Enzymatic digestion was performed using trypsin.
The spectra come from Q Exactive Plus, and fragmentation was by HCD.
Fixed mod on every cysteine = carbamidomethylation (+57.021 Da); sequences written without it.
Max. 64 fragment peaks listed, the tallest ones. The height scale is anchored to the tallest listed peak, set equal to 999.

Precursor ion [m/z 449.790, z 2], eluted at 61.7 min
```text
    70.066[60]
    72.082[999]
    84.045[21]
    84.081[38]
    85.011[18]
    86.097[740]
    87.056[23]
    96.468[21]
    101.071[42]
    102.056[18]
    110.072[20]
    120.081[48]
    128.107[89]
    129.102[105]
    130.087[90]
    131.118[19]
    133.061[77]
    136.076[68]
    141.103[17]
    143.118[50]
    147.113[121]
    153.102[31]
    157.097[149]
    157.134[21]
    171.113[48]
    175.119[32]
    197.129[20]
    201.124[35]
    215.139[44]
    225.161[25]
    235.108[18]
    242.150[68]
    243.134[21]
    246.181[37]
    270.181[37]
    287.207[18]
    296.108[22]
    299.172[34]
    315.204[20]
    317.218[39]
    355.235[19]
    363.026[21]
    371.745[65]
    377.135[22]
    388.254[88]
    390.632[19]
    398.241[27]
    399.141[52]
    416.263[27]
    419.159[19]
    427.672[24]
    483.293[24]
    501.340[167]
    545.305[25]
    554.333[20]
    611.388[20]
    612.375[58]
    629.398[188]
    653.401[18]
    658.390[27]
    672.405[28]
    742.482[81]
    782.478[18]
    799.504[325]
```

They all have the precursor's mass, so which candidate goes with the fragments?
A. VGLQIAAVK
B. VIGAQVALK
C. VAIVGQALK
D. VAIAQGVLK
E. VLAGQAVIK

Answer: A
Per candidate, the matched b and y ions number 14 for A, 5 for B, 3 for C, 5 for D and 2 for E.

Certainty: confident
Assigned peaks: 72.082 imm V, 84.045 imm Q-NH3, 84.081 imm K-NH3, 86.097 imm L/I, 101.071 imm Q, 129.102 a2, 130.087 y1-NH3, 143.118 internal GL-CO, 147.113 y1, 157.097 b2, 171.113 internal GL, 242.150 internal LQ, 246.181 y2, 270.181 b3, 299.172 internal GLQ, 315.204 y6^2+, 317.218 y3, 355.235 internal LQI, 371.745 y7^2+, 388.254 y4, 398.241 b4, 501.340 y5, 612.375 y6-NH3, 629.398 y6, 653.401 b7, 742.482 y7, 782.478 y8-NH3, 799.504 y8